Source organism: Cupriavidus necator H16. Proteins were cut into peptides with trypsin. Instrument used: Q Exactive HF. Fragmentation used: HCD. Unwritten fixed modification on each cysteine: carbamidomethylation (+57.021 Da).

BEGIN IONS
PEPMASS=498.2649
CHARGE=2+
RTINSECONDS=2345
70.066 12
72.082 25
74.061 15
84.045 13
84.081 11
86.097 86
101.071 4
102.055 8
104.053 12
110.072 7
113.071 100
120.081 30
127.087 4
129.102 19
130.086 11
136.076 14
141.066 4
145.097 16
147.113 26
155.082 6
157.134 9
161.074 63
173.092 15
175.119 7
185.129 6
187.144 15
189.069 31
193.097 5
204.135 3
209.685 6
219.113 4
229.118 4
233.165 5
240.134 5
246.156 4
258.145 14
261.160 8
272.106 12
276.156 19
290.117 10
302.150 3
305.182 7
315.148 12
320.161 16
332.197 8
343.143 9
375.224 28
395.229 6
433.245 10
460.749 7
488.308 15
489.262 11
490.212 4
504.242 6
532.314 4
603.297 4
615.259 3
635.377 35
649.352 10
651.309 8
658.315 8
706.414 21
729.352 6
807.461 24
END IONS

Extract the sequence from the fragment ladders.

The precursor ion at m/z 498.2649 carries charge 2+, so its neutral mass is 994.515 Da.

y series (read from the C-terminus; start 19.018, water plus a proton):
y1 147.113: +128.095 = K
y2 276.156: +129.043 = E
y3 375.224: +99.068 = V
y4 488.308: +113.084 = L/I
y5 635.377: +147.069 = F
y6 706.414: +71.037 = A
y7 807.461: +101.047 = T
From the last y ion to the whole peptide (MH+): 188.06 = a gap that may be G + M, or S + T (this step gives no order)

From a start of one proton (1.007), the b ions read from the N-terminal end:
b2 189.069: +188.062 = a gap that may be G + M, or S + T (this step gives no order)
b3 290.117: +101.048 = T

Putting the steps together: [188.062]TAFLVEK. This is not a full sequence. Leu and Ile weigh the same, so both are written L.

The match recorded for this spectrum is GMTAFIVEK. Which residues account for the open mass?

- GM: calculated 188.062, observed 188.062
Peptide mass: 994.516 Da (calculated).

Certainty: high
What each peak is: 72.082 [immonium V] | 74.061 [immonium T] | 84.045 [immonium E-H2O] | 84.081 [immonium K-NH3] | 86.097 [immonium L/I] | 102.055 [immonium E] | 104.053 [immonium M] | 120.081 [immonium F] | 129.102 [y1-H2O] | 130.086 [y1-NH3] | 145.097 [internal TA-CO] | 147.113 [y1] | 155.082 [internal TA-H2O] | 161.074 [a2] | 173.092 [internal TA] | 189.069 [b2] | 219.113 [internal AF] | 229.118 [internal VE] | 233.165 [internal FI-CO] | 258.145 [y2-H2O] | 261.160 [internal FI] | 272.106 [b3-H2O] | 276.156 [y2] | 290.117 [b3] | 302.150 [internal TAF-H2O] | 320.161 [internal TAF] | 332.197 [internal AFI] | 343.143 [b4-H2O] | 375.224 [y3] | 395.229 [y7-H2O 2+] | 433.245 [internal TAFI] | 460.749 [y8-H2O 2+] | 488.308 [y4] | 489.262 [parent-H2O 2+] | 490.212 [b5-H2O] | 603.297 [b6-H2O] | 635.377 [y5] | 706.414 [y6] | 807.461 [y7]